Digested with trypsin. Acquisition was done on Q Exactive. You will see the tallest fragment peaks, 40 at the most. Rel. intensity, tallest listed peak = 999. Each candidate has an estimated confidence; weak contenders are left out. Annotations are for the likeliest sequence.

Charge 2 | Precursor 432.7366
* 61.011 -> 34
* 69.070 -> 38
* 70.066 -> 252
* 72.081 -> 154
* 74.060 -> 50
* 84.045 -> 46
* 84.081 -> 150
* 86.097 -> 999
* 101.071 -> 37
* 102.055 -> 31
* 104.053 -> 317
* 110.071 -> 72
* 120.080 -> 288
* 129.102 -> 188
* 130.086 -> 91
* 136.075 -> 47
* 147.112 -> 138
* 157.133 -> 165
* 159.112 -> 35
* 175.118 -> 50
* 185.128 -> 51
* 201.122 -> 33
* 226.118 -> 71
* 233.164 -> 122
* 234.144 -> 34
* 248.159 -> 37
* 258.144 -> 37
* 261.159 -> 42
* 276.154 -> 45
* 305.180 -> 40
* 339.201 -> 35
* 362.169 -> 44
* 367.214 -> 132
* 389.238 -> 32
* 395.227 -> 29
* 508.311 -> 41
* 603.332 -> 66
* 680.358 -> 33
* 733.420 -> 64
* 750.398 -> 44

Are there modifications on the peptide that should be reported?
The answer is no.

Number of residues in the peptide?
Peptide length = 7 residues.

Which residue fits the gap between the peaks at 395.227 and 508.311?
Difference 113.084, in line with leucine or isoleucine (L/I) (residue mass 113.084).

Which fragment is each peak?
147.112 y1 +K | 248.159 y2 +T | 395.227 y3 +F | 508.311 y4 +L | 733.420 y6 +PQ | 367.214 y6++ | 129.102 y1-H2O | 130.086 y1-NH3 | 226.118 internal PQ | 233.164 internal LF-CO | 261.159 internal LF | 339.201 internal PQL | 70.066 imm. P | 74.060 imm. T | 84.045 imm. Q-NH3 | 84.081 imm. K-NH3 | 86.097 imm. L/I | 101.071 imm. Q | 104.053 imm. M | 120.080 imm. F

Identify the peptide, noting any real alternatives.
{"MPQLFTK": 0.99}

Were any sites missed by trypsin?
Missed cleavages: none.